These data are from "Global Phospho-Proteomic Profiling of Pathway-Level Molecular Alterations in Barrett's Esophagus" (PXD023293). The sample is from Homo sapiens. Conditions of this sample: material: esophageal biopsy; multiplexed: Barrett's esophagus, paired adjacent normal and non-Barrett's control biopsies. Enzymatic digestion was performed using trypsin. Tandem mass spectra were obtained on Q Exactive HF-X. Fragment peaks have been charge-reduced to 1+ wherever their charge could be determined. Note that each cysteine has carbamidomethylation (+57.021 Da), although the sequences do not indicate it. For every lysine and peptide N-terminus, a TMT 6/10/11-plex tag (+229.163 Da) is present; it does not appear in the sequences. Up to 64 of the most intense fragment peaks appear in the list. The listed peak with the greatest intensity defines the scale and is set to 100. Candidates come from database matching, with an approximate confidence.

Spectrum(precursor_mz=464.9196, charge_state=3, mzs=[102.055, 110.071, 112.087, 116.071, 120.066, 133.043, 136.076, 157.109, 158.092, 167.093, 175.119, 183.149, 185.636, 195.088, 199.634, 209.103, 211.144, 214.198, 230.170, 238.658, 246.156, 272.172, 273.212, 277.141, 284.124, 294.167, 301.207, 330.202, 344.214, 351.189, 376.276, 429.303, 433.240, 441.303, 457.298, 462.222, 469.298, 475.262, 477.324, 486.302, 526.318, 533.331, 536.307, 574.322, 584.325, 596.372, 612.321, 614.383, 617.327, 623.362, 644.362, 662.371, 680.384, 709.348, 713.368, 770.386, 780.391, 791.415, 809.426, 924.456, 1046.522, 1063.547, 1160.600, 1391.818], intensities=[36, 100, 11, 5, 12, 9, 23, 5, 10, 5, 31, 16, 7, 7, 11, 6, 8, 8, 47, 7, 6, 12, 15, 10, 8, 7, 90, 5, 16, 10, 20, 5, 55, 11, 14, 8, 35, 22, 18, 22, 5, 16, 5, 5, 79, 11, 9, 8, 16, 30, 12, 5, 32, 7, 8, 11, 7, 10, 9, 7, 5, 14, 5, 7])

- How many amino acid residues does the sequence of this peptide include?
  It has 11 residues.

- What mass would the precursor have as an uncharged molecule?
  M = (m/z − 1.00728) × 3 = 1391.737 Da.

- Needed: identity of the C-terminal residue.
  Threonine, i.e. T.

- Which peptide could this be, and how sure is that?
  - APADEGHRPLT | 0.99

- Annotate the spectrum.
  y_1 (120.066); y_3 (330.202); y_4 (486.302); y_5 (623.362); y_6 (680.384); y_7 (809.426); y_8 (924.456); b_1 (301.207); b_3 (469.298); b_4 (584.325); b_5 (713.368); b_6 (770.386); b_8 (1063.547); b_9 (1160.600); y_1-H2O (102.055); y_6-H2O (662.371); y_7-H2O (791.415); b_8-NH3 (1046.522); a_1 (273.212); a_3 (441.303); int(GH-CO) (167.093); int(PL-CO) (183.149); int(GH) (195.088); int(PL) (211.144); int(PAD) (284.124); int(HR) (294.167); int(GHR) (351.189); imm(H) (110.071); imm(R-NH3) (112.087); whole tag (230.170)

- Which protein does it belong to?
  Small integral membrane protein 13 (SMIM13, P0DJ93), residues 81 to 91.

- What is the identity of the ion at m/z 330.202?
  At m/z 330.202 the ion is y_3, which denotes the last 3 residues (PLT), charge 1+.

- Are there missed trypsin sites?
  None present.

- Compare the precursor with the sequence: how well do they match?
  Using the theoretical m/z of 464.9193, one obtains an error of +0.7 ppm.